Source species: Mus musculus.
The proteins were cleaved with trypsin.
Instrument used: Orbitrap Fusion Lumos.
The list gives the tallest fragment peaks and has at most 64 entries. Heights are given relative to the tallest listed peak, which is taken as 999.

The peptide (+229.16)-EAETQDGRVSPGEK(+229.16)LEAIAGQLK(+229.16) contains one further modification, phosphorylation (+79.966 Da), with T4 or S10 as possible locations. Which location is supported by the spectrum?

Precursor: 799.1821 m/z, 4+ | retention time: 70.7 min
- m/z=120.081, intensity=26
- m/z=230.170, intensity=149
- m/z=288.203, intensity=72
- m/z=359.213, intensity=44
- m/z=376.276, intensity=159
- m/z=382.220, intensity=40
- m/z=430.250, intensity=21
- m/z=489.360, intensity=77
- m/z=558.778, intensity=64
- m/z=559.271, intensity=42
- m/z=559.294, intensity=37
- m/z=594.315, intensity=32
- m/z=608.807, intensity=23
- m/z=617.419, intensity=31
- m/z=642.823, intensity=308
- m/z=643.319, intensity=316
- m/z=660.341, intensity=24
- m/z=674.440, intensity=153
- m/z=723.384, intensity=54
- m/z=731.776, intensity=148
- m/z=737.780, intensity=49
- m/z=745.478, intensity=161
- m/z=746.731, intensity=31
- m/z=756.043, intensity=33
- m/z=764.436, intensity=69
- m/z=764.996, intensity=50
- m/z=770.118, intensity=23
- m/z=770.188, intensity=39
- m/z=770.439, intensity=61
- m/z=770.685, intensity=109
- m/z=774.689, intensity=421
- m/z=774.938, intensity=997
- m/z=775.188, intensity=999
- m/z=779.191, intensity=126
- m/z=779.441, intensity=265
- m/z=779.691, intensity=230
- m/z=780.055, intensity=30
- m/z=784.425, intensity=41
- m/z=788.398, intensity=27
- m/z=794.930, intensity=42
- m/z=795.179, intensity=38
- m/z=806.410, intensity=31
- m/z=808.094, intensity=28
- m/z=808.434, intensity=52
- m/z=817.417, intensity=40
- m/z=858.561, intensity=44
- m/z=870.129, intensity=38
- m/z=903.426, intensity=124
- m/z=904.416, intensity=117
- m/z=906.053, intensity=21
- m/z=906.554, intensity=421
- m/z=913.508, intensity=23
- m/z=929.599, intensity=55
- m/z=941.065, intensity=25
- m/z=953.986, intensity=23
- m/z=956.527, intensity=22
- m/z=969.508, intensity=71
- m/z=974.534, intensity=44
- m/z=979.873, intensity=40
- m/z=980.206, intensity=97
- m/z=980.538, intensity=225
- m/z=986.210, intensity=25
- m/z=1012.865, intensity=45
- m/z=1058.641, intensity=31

The modified residue is S10: (+229.16)-EAETQDGRVS(+79.97)PGEK(+229.16)LEAIAGQLK(+229.16). A modification at S10 accounts for b8++ at 558.778, y17+++ at 764.436 and b6 at 903.426, whereas one at T4 does not.

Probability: 99%
Peak assignments: 376.276 = y1, 489.360 = y2, 617.419 = y3, 674.440 = y4, 745.478 = y5, 858.561 = y6, 929.599 = y7, 1058.641 = y8, 764.996 = y10++, 906.554 = y13++, 764.436 = y17+++, 359.213 = b1, 430.250 = b2, 559.294 = b3, 660.341 = b4, 788.398 = b5, 903.426 = b6, 558.778 = b8++, 941.065 = y14-H3PO4++, 642.823 = b10-H3PO4++, 774.689 = parent-H3PO4++++, 794.930 = parent-NH3++++, 230.170 = cleaved tag, 643.319 = b10-H3PO4++ isotope, 774.938 = parent-H3PO4++++ isotope, 775.188 = parent-H3PO4++++ 2nd isotope, 795.179 = parent-NH3++++ isotope